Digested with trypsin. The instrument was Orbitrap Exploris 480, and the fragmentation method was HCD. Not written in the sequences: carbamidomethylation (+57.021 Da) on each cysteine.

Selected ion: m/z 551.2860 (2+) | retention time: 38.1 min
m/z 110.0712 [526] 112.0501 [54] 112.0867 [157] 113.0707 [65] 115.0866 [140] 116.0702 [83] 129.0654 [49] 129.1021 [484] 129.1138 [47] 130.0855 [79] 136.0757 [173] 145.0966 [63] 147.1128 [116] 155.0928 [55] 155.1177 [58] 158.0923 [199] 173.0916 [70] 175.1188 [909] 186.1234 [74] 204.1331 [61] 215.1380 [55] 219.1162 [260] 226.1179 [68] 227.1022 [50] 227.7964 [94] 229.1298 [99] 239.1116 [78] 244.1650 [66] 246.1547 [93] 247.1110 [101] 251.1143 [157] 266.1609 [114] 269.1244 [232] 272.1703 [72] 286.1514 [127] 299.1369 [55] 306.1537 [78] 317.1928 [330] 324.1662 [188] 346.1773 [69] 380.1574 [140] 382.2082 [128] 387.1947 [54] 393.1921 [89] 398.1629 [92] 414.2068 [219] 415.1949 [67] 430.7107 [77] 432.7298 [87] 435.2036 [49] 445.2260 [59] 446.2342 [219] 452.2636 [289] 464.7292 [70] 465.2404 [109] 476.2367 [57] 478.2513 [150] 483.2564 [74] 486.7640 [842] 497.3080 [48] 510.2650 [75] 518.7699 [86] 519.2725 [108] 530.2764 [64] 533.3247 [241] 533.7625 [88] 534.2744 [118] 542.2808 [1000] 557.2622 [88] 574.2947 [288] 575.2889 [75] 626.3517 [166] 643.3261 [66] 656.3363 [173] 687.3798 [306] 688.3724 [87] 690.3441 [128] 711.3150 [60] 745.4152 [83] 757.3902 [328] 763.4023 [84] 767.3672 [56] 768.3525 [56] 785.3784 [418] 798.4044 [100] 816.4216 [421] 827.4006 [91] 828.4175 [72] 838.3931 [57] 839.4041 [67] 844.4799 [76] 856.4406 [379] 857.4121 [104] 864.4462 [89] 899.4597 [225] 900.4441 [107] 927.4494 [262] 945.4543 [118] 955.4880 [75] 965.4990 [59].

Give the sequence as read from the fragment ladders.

The precursor, m/z 551.2860 with charge state 2+, has neutral mass 1100.557 Da.

y fragments, read from the C-terminus, starting with one water and one proton (19.018):
y1 175.1188: +156.1010 = R
y2 246.1547: +71.0359 = A
y3 317.1928: +71.0381 = A
y4 446.2342: +129.0414 = E
y5 574.2947: +128.0605 = Q
y6 687.3798: +113.0851 = L/I
y7 816.4216: +129.0418 = E
From the final y ion to the full peptide (MH+): 285.14 = a gap that fits E + R, or V + W (order open)

For the b series, read from the N-terminus and start from a proton (1.007):
b2 286.1514: +285.1441 = a gap that fits E + R, or V + W (order open)
b3 415.1949: +129.0435 = E
b5 656.3363: +241.1414 = a gap that fits L/I + Q (order open)
b6 785.3784: +129.0421 = E
b8 927.4494: +142.0710 = perhaps A + A
Remainder from the last b ion to MH+ minus water: 156.10 = R

Reading, N- to C-terminus: [285.1441 Da]ELQEAAR (unresolved stretches are given as masses). L stands for leucine or isoleucine, which have the same mass.

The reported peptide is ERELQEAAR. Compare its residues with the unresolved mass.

285.1441 = ER (calculated 285.144)
Total: 1100.557 Da calculated, 1100.557 Da from the precursor.

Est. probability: 99%
Fragment annotation: 112.0867 (imm. R-NH3), 129.1138 (imm. R), 158.0923 (y1-NH3), 175.1188 (y1), 229.1298 (y2-NH3), 246.1547 (y2), 269.1244 (b2-NH3), 286.1514 (b2), 317.1928 (y3), 387.1947 (a3), 393.1921 (b6++), 398.1629 (b3-NH3), 415.1949 (b3), 446.2342 (y4), 478.2513 (y8-NH3++), 486.7640 (y8++), 510.2650 (b4-H2O), 542.2808 (prec-H2O++), 557.2622 (y5-NH3), 574.2947 (y5), 656.3363 (b5), 687.3798 (y6), 767.3672 (b6-H2O), 768.3525 (b6-NH3), 785.3784 (b6), 798.4044 (y7-H2O), 816.4216 (y7), 899.4597 (a8), 927.4494 (b8), 955.4880 (y8-NH3)